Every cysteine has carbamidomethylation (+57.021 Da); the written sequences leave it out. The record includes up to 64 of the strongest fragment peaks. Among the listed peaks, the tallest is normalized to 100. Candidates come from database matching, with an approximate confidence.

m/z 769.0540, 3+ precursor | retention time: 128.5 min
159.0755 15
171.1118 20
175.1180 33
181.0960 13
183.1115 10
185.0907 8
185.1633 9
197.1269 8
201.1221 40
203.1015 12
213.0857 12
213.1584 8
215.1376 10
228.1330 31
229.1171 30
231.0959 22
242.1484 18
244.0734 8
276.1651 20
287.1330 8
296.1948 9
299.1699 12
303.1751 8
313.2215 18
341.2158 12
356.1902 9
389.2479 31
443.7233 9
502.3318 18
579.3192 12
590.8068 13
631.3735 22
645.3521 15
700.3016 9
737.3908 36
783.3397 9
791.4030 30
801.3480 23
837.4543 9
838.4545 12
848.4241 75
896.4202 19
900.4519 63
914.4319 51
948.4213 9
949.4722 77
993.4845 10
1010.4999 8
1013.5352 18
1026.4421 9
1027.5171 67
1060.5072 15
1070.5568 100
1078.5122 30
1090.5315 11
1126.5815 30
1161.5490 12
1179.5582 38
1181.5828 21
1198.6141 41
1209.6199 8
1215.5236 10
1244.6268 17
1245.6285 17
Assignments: 175.12 = y1 +R | 276.17 = y2 +T | 389.25 = y3 +L | 502.33 = y4 +I | 631.37 = y5 +E | 791.40 = y6 +C | 848.42 = y7 +G | 949.47 = y8 +T | 1078.51 = y9 +E | 1179.56 = y10 +T | 159.08 = b2 +SA | 287.13 = b3 +Q | 700.30 = b6 +FEH | 801.35 = b7 +T | 914.43 = b8 +L | 1027.52 = b9 +L | 1126.58 = b10 +V | 1060.51 = y9-H2O | 1161.55 = y10-H2O | 783.34 = b7-H2O | 896.42 = b8-H2O | 1209.62 = b11-H2O | 183.11 = VT-H2O internal | 185.16 = LV-CO internal | 197.13 = TL-H2O internal | 201.12 = VT internal | 203.10 = TE-CO internal | 213.09 = TE-H2O internal | 213.16 = LV internal | 215.14 = TL internal | 231.10 = TE internal
Interpretation: SAQFEHTLLVTETGCEILTR
Estimated confidence: firm
PTMs: only the fixed ones | Monoisotopic mass: 2304.1420 Da | Share of listed intensity explained: 55% | Backbone bonds with an ion: 16 of 19 | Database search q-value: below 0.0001 | From protein: Methionine aminopeptidase (METAP1, A0A671WVP5) | Residues: 361-380 | Taxon: Sparus aurata | Precursor neutral mass: 2304.140 Da | Residues the ladder does not order: S1-A2, F4-H6

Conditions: Organism: Sparus aurata. The sample was digested using trypsin. Analysis was carried out on Q Exactive.